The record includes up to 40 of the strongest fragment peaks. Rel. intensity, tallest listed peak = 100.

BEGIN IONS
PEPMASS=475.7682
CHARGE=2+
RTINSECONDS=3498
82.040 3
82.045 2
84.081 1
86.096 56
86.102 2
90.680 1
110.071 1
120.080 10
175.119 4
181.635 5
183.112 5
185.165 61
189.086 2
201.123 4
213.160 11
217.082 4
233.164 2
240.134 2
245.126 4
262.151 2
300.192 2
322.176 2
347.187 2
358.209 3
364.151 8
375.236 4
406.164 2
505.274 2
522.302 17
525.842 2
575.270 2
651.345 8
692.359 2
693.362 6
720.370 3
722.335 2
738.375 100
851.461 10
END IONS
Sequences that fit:
1) VISEFLSR | firm
Calculated mass: 949.5233 Da; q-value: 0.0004; Precursor neutral mass: 949.522 Da; Peptide ends: one end was not made by the enzyme; Residues whose order the peaks leave open: none
Peaks accounted for:
- 86.10: immonium L/I
- 120.08: immonium F
- 175.12: y1
- 183.11: int(IS-H2O)
- 185.17: a2
- 189.09: int(SE-CO)
- 201.12: int(IS)
- 213.16: b2
- 217.08: int(SE)
- 245.13: y2-NH3
- 262.15: y2
- 300.19: b3
- 358.21: y3-NH3
- 364.15: int(SEF)
- 375.24: y3
- 505.27: y4-NH3
- 522.30: y4
- 651.35: y5
- 720.37: y6-H2O
- 738.38: y6
- 851.46: y7

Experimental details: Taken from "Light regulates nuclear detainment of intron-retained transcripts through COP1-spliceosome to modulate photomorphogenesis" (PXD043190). The sample was taken from Arabidopsis thaliana. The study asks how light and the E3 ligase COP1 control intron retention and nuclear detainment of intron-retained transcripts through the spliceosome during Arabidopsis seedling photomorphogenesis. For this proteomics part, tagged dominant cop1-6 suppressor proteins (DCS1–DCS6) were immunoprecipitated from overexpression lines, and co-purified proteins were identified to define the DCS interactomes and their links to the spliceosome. Sample conditions: genotype: DCS2 overexpression (YFP tag); treatment: immunoprecipitation bait DCS2 (YFP tag). Proteolysis: trypsin. MS2 spectra: HCD, acquired on Orbitrap Fusion.